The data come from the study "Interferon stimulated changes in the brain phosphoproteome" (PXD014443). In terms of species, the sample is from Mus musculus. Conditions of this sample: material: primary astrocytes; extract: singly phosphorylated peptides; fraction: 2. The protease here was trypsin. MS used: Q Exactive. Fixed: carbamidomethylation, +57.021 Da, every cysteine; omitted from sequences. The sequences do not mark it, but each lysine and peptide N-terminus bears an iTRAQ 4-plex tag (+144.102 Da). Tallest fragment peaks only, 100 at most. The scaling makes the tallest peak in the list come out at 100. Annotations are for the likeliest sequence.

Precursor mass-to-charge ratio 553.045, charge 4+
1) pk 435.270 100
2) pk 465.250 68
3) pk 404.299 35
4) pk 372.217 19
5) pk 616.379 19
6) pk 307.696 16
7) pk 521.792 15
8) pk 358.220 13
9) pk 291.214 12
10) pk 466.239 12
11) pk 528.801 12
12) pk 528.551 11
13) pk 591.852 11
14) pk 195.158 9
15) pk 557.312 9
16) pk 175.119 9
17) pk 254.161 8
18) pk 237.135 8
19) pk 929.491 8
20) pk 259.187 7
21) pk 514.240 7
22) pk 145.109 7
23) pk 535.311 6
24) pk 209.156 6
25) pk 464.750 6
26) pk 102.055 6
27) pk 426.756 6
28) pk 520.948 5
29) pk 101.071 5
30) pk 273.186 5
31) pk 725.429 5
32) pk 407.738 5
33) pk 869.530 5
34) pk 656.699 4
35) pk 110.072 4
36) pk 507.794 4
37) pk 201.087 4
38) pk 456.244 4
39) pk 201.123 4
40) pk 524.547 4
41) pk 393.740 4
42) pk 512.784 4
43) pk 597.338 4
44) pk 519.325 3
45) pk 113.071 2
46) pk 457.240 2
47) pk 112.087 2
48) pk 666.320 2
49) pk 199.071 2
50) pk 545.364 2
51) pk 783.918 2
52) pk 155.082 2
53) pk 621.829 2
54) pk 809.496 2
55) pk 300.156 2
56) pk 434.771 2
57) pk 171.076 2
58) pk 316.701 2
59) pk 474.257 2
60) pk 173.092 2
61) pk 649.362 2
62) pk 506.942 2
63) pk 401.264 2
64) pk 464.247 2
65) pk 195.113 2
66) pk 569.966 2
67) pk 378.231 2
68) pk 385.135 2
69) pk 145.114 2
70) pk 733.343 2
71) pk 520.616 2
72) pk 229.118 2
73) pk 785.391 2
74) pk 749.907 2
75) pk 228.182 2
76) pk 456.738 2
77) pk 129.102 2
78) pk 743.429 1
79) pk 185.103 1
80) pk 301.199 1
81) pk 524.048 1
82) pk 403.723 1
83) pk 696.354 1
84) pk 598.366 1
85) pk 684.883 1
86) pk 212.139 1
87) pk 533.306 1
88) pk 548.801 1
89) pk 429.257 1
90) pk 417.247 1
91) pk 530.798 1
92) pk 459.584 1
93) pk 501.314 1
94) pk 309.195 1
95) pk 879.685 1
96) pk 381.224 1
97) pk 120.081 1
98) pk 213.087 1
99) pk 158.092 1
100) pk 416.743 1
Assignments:
291.214	y1
404.299	y2
519.325	y3
616.379	y4
869.530	y6
435.270	y6 2+
535.311	y8 2+
591.852	y9 2+
649.362	y10 2+
684.883	y11 2+
209.156	b1 2+
545.364	b2
273.186	b2 2+
514.240	b6 2+
501.314	y3-H2O
598.366	y4-H2O
378.231	y5-NH3 2+
426.756	y6-NH3 2+
783.918	y13-H3PO4 2+
307.696	b3-H3PO4 2+
743.429	b4-H3PO4
372.217	b4-H3PO4 2+
407.738	b5-H3PO4 2+
929.491	b6-H3PO4
465.250	b6-H3PO4 2+
521.792	b7-H3PO4 2+
557.312	b8-H3PO4 2+
621.829	b9-H3PO4 2+
528.551	p-H3PO4 4+
173.092	int EA-CO
201.087	int EA
201.123	int DL-CO
213.087	int PD
229.118	int DL
254.161	int PR
300.156	int ADL
466.239	int PRPD
101.071	immonium Q
102.055	immonium E
112.087	immonium R-NH3
145.109	tag ion
528.801	p-H3PO4 4+ 13C
Assignment: KQS[Phospho]EADLAEPRPDLK
Match confidence: secure, 99%
Modified residues: phosphorylation on S3; Intensity explained: 73%; Bonds covered: 11 of 14; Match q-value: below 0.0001; From protein: Layilin (Layn, Q8C351); Position in protein: 297-311; Taxon: Mus musculus; Observed mass: 2208.151 Da; Residues whose order the peaks leave open: S3-E4, A8-E9, P10-R11